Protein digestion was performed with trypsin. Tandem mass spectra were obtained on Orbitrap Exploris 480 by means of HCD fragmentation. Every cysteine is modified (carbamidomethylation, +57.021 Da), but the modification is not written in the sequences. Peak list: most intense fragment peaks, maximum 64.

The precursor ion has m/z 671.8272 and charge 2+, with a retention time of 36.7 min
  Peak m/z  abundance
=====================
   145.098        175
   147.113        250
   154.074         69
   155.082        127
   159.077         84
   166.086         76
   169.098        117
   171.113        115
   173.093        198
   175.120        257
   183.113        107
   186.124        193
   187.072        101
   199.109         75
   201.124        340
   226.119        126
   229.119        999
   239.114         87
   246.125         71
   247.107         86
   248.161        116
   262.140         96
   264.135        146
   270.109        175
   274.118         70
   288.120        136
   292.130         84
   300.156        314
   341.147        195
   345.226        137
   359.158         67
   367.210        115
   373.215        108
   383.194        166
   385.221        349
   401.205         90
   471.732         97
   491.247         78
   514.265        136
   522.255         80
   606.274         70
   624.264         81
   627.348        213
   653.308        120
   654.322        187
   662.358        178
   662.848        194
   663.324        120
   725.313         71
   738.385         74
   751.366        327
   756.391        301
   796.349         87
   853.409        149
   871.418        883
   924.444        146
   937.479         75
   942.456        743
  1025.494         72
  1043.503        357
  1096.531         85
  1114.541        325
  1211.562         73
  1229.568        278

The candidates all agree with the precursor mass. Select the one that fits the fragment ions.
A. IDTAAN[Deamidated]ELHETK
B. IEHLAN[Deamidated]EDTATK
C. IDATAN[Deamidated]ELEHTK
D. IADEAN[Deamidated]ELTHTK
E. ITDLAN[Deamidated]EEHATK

C, i.e. IDATAN[Deamidated]ELEHTK.

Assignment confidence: 99%
Explained peaks: y1 at 147.113; y2 at 248.161; y3 at 385.221; y4 at 514.265; y5 at 627.348; y6 at 756.391; y7 at 871.418; y8 at 942.456; y8(2+) at 471.732; y9 at 1043.503; y9(2+) at 522.255; y10 at 1114.541; y11 at 1229.568; b2 at 229.119; b3 at 300.156; b4 at 401.205; y3-18 at 367.210; y6-18 at 738.385; y7-18 at 853.409; y8-18 at 924.444; y9-18 at 1025.494; y10-18 at 1096.531; y11-18 at 1211.562; b4-18 at 383.194; a2 at 201.124; int(AT-28) at 145.098; int(AT-18) at 155.082; int(DA-28) at 159.077; int(AT) at 173.093; int(DA) at 187.072; int(HT) at 239.114; int(DAT-18) at 270.109; int(DAT) at 288.120; int(DATA) at 359.158